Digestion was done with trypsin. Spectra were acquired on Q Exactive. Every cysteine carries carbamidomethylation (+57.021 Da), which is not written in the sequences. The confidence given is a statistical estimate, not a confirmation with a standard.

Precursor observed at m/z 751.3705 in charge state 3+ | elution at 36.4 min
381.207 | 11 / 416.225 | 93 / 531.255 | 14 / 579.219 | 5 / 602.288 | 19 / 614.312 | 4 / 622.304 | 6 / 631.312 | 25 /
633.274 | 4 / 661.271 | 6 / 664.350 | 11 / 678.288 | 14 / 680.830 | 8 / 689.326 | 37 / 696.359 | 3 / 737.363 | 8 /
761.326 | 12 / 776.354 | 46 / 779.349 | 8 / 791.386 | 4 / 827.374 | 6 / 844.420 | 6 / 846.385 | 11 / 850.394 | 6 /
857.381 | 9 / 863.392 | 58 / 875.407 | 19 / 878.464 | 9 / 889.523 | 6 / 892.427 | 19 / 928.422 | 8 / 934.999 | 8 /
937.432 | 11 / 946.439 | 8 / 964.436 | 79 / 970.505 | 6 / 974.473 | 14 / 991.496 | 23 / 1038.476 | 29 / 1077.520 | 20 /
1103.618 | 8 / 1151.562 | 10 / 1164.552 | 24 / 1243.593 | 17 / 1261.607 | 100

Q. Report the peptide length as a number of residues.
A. A total of 22 residues.

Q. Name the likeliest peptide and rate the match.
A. FMDANVTLVPSITSSSADPSGR [99%]

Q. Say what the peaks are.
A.
  416.225 y4
  531.255 y5
  579.219 b5
  602.288 y6
  622.304 y13-H2O++
  631.312 y13++
  661.271 b6-NH3
  678.288 b6
  680.830 y14++
  689.326 y7
  761.326 b7-H2O
  776.354 y8
  779.349 b7
  863.392 y9
  875.407 b8-NH3
  892.427 b8
  946.439 y10-H2O
  964.436 y10
  974.473 b9-NH3
  991.496 b9
  1077.520 y11
  1164.552 y12
  1243.593 y13-H2O
  1261.607 y13

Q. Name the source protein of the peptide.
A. Alanine-tRNA ligase, putative (DUF760) (At1g48450, Q9LP80), residues 169 to 190; number of other genes with the same peptide: 3.

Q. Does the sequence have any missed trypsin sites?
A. There are none.

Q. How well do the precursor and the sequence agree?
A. The computed m/z is 751.3670; the error is therefore +4.7 ppm.